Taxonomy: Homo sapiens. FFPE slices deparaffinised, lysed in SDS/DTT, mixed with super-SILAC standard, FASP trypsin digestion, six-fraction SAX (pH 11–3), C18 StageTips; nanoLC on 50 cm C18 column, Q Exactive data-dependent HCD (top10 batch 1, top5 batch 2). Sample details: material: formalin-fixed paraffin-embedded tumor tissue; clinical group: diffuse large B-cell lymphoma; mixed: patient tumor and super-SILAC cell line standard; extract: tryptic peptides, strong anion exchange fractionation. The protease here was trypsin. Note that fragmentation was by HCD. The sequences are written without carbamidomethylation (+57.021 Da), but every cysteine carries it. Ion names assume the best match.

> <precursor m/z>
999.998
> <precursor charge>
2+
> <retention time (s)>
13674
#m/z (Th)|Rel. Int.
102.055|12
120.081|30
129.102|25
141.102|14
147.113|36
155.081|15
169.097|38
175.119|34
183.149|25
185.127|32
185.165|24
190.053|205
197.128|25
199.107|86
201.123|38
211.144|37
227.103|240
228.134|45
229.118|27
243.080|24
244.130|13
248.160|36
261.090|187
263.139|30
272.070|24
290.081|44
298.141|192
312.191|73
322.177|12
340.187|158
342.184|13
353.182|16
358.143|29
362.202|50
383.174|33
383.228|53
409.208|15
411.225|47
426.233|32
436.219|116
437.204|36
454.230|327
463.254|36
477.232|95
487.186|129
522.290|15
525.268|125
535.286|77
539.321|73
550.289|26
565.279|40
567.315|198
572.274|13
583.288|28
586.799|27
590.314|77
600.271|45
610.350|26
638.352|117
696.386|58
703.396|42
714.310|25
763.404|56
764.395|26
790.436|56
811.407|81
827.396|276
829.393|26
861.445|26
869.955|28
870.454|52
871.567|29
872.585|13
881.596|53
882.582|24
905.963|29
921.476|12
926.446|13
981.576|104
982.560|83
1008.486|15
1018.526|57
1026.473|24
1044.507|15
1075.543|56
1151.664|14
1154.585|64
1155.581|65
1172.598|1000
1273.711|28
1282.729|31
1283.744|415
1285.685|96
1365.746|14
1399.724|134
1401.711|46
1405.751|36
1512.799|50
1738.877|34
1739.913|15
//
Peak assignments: [(102.055, "immonium E"), (129.102, "y1-H2O"), (141.102, "int(AP-CO)"), (147.113, "y1"), (155.081, "int(PG)"), (169.097, "int(AP)"), (183.149, "int(LP-CO)"), (190.053, "b1"), (199.107, "int(PE-CO)"), (201.123, "int(SL)"), (211.144, "int(LP)"), (227.103, "int(PE)"), (228.134, "int(IN)"), (229.118, "int(ID)"), (243.080, "b2-H2O"), (248.160, "y2"), (261.090, "b2"), (298.141, "int(APE)"), (322.177, "int(PEI-H2O)"), (340.187, "int(PEI)"), (358.143, "b3"), (362.202, "y3"), (383.174, "int(PGPM)"), (411.225, "int(APEI)"), (454.230, "int(PEIN)"), (477.232, "y4"), (487.186, "b4"), (567.315, "int(PEINL)"), (572.274, "a5"), (583.288, "int(PGPMSL)"), (586.799, "y11++"), (590.314, "y5"), (600.271, "b5"), (703.396, "y6"), (714.310, "b6"), (790.436, "y7"), (827.396, "b7"), (861.445, "y16-NH3++"), (869.955, "y16++"), (870.454, "y16++ 13C"), (921.476, "y8"), (1018.526, "y9"), (1075.543, "y10"), (1154.585, "y11-H2O"), (1155.581, "y11-NH3"), (1172.598, "y11"), (1285.685, "y12"), (1399.724, "y13"), (1512.799, "y14"), (1738.877, "y16")]
Proposed peptides: {"(ac)-M(ox)APEINLPGPMSLIDNTK": "confident, 99%"}
Modified residues: acetylation on the N-terminus and oxidation on M1; Formula: C86H143N21O29S2; Monoisotopic mass: 1997.9802 Da; Intensity explained: 66%; Backbone bonds with an ion: 17 of 17; Protein: Guanylate-binding protein 2 (GBP2, P32456); Location: 1-18; Precursor neutral mass: 1997.981 Da; Residues the ladder does not order: none